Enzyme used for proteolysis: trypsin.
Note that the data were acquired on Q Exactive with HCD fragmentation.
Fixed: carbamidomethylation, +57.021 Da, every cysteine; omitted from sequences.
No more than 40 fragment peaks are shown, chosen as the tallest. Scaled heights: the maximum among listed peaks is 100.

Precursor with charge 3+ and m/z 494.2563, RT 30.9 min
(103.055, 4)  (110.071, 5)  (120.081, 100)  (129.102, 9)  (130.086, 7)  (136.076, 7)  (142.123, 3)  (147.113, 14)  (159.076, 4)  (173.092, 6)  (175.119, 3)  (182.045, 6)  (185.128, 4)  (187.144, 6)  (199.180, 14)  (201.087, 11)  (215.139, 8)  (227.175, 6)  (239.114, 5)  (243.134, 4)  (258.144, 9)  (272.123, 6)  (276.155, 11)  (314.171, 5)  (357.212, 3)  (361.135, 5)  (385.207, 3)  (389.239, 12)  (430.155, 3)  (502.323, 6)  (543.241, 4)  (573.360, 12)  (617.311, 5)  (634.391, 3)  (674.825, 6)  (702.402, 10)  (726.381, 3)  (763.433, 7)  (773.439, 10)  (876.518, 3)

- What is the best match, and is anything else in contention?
  ITGSDSFAEALLEK - very high

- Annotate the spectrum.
    120.081 imm(F)
  129.102 y1-H2O
  130.086 y1-NH3
  147.113 y1
  159.076 int. TG
  173.092 int. AE-CO
  185.128 int. AL
  187.144 a2
  199.180 int. LL-CO
  201.087 int. AE
  215.139 b2
  227.175 int. LL
  243.134 int. LE
  258.144 y2-H2O
  272.123 int. AEA
  276.155 y2
  314.171 int. EAL
  361.135 int. TGSD
  385.207 int. AEAL
  389.239 y3
  502.323 y4
  543.241 b6-H2O
  573.360 y5
  702.402 y6
  773.439 y7

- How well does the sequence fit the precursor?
  The error is +0.9 ppm relative to the theoretical m/z of 494.2558.